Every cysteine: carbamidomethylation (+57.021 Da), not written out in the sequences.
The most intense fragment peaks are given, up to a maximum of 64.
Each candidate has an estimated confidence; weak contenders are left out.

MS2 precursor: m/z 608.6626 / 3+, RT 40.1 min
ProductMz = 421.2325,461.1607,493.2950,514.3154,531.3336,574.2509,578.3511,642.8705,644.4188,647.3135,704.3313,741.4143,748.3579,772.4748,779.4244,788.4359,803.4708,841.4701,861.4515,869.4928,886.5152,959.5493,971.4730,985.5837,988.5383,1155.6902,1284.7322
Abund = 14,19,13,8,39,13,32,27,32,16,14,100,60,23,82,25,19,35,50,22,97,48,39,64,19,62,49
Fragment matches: 531.3336 [y4] | 644.4188 [y5 +I] | 772.4748 [y6 +Q] | 886.5152 [y7 +N] | 985.5837 [y8 +V] | 493.2950 [y8++] | 1155.6902 [y10 +GL] | 578.3511 [y10++] | 1284.7322 [y11 +E] | 642.8705 [y11++] | 788.4359 [y13++ +QY] | 869.4928 [y7-NH3] | 779.4244 [y13-H2O++]
Matches: {"TFQYEGLVNQIIDRK": "very strong, 99%"}
Modifications: none | Share of listed intensity explained: 56% | Protein: Small ribosomal subunit protein uS4c (rps4, P56799) | Position in protein: 168-182 | Precursor neutral mass: 1822.966 Da | Peptide ends: one end was not made by the enzyme

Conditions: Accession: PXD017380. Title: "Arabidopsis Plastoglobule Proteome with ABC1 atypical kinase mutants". Sample from Arabidopsis thaliana. Recorded for this sample: strain: Col-0; time: 2.5 weeks growth; medium: soil, 16 hour photoperiod. The proteins had been digested by trypsin. The mass spectrometer used for acquisition was Q Exactive.